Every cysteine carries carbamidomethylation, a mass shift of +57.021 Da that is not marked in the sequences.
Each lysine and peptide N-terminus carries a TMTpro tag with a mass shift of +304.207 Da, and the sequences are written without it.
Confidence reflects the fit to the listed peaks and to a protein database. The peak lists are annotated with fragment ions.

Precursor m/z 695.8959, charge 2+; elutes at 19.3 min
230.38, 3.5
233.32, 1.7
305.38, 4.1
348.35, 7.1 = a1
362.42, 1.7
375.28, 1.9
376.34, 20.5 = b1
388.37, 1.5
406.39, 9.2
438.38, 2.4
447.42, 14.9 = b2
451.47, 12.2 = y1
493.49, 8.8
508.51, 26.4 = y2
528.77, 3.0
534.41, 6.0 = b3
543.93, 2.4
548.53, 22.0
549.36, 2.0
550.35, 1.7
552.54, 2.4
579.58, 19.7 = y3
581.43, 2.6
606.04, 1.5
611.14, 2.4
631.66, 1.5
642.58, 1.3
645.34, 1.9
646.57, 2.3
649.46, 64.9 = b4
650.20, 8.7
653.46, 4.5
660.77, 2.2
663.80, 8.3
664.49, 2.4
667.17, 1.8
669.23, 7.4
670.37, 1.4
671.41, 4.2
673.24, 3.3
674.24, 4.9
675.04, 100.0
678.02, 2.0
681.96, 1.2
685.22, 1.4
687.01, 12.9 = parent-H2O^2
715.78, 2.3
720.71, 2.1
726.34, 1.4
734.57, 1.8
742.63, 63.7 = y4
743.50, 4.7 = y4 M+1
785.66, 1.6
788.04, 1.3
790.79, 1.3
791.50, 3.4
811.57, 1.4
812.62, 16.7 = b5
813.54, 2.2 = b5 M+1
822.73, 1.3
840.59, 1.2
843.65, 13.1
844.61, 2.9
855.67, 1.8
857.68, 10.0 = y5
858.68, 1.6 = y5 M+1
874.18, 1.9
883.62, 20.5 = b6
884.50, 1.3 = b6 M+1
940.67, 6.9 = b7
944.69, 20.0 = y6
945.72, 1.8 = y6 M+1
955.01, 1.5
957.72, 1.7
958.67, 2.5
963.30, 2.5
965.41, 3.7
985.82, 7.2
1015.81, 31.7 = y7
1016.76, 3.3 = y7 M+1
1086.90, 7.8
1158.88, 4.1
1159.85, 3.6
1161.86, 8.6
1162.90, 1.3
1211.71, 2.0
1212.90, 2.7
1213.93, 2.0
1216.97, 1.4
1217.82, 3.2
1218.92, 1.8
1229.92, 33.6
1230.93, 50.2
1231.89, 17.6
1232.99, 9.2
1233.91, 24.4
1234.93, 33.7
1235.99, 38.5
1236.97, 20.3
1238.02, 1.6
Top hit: AASDYAGK
Confidence: 99%
Other contenders: nothing close
Theoretical neutral mass: 1389.7749 Da
Mass error: +1.7 ppm
Explained intensity: 40%
Bonds covered: 7 of 7
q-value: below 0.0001
Source protein: DNA polymerase delta catalytic subunit (POLD1, P28340)
Residues: 890-897
Observed mass: 1389.777 Da
Order taken from the database: none

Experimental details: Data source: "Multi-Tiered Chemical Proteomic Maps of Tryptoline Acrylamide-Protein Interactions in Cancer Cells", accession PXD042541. Species: Homo sapiens. Experimental condition: strain: Ramos; material: cells. enzyme=trypsin. Tandem mass spectra were obtained by CID. Fragment tolerance: 0.5 m/z.